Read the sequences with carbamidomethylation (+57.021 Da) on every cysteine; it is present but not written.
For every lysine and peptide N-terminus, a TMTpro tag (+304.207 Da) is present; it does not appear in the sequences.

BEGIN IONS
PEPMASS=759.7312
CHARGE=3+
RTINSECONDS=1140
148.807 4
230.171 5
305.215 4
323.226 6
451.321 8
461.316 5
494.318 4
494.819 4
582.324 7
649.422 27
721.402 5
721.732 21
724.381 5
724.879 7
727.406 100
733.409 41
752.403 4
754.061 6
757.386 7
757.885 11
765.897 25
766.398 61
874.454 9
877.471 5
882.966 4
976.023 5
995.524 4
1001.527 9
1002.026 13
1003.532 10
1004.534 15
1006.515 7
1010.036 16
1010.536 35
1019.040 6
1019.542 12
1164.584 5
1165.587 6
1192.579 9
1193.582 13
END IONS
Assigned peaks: y1+ (451.321); y3+ (649.422); b1+ (461.316); b5+ (877.471); b6+ (1006.515); b8+ (1192.579); b10++ (724.381); y6-H3PO4++ (494.318); b11-H3PO4++ (765.897); a8+ (1164.584); precursor-NH3+++ (754.061); whole tag (305.215); y6-H3PO4++ 13C (494.819); b10++ 13C (724.879); a8+ 13C (1165.587)
Call: RSEAEEGEVRT[Phospho]PTK [0.99]
Formula: C80[13C]14H160N23[15N]4O35P
Calculated mass: 2276.1659 Da
Share of listed intensity explained: 23%
Bond coverage: 7 of 13
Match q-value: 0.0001
From protein: Band 4.1-like protein 1 (Epb41l1, Q9Z2H5)
Residues: 465-478
Species: Mus musculus
Measured neutral mass: 2276.172 Da

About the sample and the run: Sample source (organism): Mus musculus. Recorded for this sample: strain: C57BL/6J; material: substantia nigra; extract: phosphopeptide enrichment (Fe-NTA); method: TMTpro multiplex, Orbitrap LC-MS/MS; mixed conditions: alpha-synuclein monomer or preformed fibril injection, normoxia (21% oxygen) or hypoxia (11% oxygen). The protease here was trypsin. Fragmentation was carried out by HCD.